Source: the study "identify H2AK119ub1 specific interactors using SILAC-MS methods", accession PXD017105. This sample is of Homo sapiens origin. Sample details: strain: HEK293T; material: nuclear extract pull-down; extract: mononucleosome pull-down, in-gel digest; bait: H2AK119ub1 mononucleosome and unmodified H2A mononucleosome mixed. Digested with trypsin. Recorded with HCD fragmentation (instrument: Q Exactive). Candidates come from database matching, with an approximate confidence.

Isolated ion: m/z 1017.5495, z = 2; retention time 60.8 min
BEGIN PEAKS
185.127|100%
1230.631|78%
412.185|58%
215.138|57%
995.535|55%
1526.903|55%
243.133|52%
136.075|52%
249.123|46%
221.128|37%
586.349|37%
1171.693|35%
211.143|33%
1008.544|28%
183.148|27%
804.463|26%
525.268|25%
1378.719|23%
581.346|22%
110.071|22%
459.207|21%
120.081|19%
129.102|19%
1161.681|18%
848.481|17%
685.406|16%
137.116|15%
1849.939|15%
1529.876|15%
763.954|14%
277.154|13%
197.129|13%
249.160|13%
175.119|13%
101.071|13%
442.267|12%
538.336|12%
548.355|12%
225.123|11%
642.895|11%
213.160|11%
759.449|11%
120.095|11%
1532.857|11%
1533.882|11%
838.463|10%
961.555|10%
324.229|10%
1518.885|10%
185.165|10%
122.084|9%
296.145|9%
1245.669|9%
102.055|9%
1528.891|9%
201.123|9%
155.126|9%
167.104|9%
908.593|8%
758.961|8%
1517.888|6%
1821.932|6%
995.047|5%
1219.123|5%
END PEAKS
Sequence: TFYLIR[+10.0083]PASANISLYER[+10.0083]
Confidence in the match: 75%
Competing matches: none close
Measured neutral mass: 2033.084 Da
Fragment assignments: imm E = 102.055, imm F = 120.081, imm Y = 136.075, y1 = 185.127, a2 = 221.128, b2 = 249.123, b3 = 412.185, b4 = 525.268, b6 = 804.463, p-H2O^2 = 1008.544, y11 = 1230.631, y12-H2O = 1378.719